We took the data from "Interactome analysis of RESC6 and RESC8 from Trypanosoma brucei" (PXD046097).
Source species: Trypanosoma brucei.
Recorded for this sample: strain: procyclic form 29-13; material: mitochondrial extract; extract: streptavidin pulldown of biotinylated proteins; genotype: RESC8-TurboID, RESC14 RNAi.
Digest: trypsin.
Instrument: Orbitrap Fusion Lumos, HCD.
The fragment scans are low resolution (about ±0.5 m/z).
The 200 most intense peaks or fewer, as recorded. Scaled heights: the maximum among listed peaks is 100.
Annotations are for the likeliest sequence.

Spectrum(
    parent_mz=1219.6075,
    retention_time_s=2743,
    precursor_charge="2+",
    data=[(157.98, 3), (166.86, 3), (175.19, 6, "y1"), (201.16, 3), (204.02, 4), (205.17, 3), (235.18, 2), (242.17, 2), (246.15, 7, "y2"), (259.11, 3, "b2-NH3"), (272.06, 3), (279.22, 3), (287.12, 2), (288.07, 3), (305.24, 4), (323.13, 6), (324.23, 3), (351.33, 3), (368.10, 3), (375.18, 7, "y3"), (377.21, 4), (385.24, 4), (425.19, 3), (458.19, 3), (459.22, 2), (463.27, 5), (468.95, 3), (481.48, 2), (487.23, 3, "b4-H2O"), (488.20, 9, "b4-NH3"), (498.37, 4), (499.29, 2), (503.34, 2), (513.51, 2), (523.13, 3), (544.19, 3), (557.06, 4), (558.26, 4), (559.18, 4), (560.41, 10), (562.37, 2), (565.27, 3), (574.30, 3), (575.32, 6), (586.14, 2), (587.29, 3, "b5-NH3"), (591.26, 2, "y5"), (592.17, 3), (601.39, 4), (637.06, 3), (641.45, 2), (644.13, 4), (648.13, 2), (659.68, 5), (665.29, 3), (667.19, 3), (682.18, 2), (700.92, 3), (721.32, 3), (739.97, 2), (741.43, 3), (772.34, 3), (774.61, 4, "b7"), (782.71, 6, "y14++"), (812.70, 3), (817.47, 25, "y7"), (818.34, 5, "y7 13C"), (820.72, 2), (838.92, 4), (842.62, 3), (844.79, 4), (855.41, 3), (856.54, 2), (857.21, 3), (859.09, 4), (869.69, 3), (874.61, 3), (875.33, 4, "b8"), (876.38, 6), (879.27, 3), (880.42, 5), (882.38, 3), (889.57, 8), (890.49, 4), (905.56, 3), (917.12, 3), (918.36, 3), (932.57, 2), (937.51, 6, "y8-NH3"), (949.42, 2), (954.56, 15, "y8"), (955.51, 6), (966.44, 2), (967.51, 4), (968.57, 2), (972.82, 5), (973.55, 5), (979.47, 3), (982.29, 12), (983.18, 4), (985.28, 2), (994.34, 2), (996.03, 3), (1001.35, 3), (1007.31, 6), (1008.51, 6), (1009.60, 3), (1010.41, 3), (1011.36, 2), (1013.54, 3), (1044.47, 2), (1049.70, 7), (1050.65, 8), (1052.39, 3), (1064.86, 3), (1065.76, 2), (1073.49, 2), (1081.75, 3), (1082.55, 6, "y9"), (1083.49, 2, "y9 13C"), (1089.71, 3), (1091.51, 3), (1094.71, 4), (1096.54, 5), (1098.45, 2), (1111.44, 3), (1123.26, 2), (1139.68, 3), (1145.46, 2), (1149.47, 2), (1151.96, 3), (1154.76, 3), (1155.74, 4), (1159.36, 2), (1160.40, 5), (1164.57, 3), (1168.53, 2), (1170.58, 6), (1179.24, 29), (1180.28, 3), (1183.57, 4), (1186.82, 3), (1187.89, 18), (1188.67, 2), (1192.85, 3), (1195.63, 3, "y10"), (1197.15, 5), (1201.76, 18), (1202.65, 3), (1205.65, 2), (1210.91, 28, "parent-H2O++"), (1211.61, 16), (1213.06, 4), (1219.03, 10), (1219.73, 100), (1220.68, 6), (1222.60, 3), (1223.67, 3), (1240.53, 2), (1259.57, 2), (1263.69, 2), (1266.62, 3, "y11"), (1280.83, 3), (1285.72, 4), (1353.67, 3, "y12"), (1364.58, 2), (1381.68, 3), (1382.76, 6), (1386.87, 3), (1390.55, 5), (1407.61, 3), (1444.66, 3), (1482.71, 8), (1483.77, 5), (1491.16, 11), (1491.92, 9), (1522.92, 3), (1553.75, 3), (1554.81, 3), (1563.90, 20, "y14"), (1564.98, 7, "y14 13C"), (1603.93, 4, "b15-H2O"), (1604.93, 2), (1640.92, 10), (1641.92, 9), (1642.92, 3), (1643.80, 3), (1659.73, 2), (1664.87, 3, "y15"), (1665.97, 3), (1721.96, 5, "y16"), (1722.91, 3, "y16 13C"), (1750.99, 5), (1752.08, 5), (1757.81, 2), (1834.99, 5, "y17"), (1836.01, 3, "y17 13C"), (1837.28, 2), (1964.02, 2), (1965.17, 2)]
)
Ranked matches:
- QM[Oxidation]NDVLGTPLSALKHPETDEAR	confident
Mods: oxidation on M2
Molecular formula: C102H168N30O37S
Monoisotopic mass: 2437.1907 Da
Precursor mass error: +4.0 ppm
Bond coverage: 14 of 21
Protein: Reiske iron-sulfur protein, mitochondrial (Tb09.211.4700, Q38D40)
Location: 203-224
Organism: Trypanosoma brucei